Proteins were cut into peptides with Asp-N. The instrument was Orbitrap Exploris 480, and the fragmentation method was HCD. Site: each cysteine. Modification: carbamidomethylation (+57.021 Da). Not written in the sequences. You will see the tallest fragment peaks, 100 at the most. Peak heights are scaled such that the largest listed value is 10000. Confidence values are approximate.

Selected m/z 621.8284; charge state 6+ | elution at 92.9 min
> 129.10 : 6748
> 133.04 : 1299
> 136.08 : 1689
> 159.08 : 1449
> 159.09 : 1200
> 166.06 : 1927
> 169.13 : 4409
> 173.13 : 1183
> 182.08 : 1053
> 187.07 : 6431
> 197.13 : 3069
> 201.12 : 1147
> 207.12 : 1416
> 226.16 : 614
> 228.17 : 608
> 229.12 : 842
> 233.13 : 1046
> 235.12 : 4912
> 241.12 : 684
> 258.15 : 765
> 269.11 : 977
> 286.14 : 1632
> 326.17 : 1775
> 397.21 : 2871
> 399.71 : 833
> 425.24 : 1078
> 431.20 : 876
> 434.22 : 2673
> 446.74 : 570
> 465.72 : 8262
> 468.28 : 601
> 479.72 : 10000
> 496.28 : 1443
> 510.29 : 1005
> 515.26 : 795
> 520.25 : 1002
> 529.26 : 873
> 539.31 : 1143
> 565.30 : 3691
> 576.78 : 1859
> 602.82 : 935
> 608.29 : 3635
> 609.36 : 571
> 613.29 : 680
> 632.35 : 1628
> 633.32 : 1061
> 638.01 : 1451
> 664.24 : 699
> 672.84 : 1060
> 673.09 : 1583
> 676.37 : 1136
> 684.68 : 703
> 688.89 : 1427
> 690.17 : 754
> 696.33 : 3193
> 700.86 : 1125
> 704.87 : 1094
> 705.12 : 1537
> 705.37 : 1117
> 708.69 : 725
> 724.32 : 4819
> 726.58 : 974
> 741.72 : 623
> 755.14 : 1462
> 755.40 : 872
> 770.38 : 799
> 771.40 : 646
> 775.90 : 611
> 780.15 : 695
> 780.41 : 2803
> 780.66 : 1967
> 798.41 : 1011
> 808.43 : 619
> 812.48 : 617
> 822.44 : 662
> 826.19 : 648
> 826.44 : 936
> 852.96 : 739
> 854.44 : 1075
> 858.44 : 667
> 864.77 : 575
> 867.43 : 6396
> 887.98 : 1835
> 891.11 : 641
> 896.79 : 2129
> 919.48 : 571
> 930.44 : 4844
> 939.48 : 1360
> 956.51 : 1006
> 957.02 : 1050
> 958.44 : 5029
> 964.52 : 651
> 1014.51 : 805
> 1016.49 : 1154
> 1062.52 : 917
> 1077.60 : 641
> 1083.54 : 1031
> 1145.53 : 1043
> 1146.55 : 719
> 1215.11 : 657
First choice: VPVEALTTVKPYCNEIHAQAQLWLKRDPKASY - 90%
Modifications: only the fixed ones
Precursor error: -3.5 ppm
Intensity explained: 20%
Bond coverage: 15 of 31
Measured neutral mass: 3724.927 Da
Termini: one end was not made by the enzyme
Peak assignments: {"133.04": "immonium C(cam)", "136.08": "immonium Y", "159.09": "immonium W", "169.13": "a2", "182.08": "y1", "197.13": "b2", "269.11": "y2", "425.24": "b4", "468.28": "a5", "496.28": "b5", "539.31": "y9++", "565.30": "y5", "609.36": "b6", "632.35": "y10++", "638.01": "y16+++", "688.89": "y11++", "887.98": "y15++", "896.79": "y22+++", "939.48": "y23+++", "956.51": "y16++", "964.52": "y8", "1077.60": "y9"}